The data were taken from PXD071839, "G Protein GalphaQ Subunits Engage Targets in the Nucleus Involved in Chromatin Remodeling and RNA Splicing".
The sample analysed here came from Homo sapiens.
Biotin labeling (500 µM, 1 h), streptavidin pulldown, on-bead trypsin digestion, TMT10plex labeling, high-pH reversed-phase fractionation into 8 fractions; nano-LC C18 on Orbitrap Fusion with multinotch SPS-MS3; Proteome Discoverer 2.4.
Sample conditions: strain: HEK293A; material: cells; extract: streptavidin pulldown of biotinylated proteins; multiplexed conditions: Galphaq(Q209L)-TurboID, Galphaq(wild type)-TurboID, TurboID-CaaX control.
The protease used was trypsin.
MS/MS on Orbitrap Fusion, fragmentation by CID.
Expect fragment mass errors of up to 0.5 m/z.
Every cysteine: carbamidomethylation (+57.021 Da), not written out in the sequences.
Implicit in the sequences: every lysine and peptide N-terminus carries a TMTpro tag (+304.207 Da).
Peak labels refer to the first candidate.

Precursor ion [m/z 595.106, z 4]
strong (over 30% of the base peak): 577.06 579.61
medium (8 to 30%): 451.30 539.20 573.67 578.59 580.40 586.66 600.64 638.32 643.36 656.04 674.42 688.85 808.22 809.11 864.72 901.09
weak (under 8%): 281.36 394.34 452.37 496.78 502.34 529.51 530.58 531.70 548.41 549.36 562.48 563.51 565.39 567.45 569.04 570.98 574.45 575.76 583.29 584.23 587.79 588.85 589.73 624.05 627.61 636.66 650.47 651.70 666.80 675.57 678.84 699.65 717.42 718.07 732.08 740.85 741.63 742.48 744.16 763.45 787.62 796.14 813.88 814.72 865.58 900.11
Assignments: 451.30 y1, 452.37 y1 M+1, 577.06 b7-H2O^2 or b11^3, 579.61 y2, 586.66 b7^2, 650.47 y3, 674.42 b3, 675.57 b3 M+1, 763.45 y4, 808.22 b10^2, 864.72 b11^2
Best hit: QLQLQQQR[Dimethyl]MQLAQK, 80%; alternatively none of these, 20%
Measured neutral mass: 2376.395 Da